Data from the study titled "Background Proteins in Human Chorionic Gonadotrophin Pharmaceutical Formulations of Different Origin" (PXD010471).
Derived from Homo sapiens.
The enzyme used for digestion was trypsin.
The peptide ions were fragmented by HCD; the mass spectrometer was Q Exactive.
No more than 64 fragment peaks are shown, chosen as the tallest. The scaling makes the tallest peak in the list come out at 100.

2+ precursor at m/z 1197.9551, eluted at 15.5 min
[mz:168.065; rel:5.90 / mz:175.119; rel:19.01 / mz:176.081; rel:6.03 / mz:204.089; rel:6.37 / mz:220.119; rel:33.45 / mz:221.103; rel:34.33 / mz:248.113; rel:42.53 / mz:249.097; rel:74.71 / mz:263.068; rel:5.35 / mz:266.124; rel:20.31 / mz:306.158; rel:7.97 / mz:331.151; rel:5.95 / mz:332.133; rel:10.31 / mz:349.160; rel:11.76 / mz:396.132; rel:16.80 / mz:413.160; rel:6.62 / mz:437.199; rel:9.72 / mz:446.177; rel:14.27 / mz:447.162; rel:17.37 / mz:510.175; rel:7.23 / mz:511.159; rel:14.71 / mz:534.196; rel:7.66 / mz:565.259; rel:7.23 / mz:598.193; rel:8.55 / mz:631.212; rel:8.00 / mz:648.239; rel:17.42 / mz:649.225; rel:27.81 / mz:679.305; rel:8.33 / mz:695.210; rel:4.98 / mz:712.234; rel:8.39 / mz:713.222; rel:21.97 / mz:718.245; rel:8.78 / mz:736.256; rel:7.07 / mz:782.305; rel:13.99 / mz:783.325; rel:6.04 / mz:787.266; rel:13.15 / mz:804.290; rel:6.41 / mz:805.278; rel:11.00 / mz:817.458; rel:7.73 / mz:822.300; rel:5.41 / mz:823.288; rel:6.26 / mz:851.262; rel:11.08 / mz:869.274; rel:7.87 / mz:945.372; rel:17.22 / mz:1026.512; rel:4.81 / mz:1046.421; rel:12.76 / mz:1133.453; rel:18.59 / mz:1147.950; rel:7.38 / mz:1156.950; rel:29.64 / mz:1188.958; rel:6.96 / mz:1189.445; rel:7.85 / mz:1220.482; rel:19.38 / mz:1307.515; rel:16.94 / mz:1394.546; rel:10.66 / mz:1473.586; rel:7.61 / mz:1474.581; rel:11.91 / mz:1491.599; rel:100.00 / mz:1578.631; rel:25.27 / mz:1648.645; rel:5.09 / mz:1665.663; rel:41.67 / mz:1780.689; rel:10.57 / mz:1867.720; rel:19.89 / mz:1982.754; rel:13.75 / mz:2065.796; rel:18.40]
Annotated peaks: 175.119 -> y1, 248.113 -> b2-H2O, 249.097 -> b2-NH3, 263.068 -> internal-M[+15.9949]D, 266.124 -> b2, 306.158 -> y2, 349.160 -> b3-CH4SO, 396.132 -> b3-NH3, 413.160 -> b3, 437.199 -> y3, 510.175 -> b4-H2O, 511.159 -> b4-NH3, 565.259 -> y4, 598.193 -> b5-NH3, 679.305 -> y5, 712.234 -> b6-H2O, 713.222 -> b6-NH3, 782.305 -> y6, 945.372 -> y7, 1046.421 -> y8, 1133.453 -> y9, 1188.958 -> precursor-H2O^2+, 1189.445 -> precursor-NH3^2+, 1220.482 -> y10, 1307.515 -> y11, 1394.546 -> y12, 1473.586 -> y13-H2O, 1474.581 -> y13-NH3, 1491.599 -> y13, 1578.631 -> y14, 1648.645 -> y15-NH3, 1665.663 -> y15, 1780.689 -> y16, 1867.720 -> y17, 1982.754 -> y18, 2065.796 -> y19-CH4SO
Match: QHM[+15.9949]DSDSSPSSSSTYCNQMMR, very high
Modified residues: oxidation on M3 | Chemical formula: C91H143N29O39S4 | Precursor mass error: -1.0 ppm | Explained intensity: 67% | Protein's organism: Homo sapiens | Precursor neutral mass: 2393.896 Da | Stretches of unproven order: Q1-H2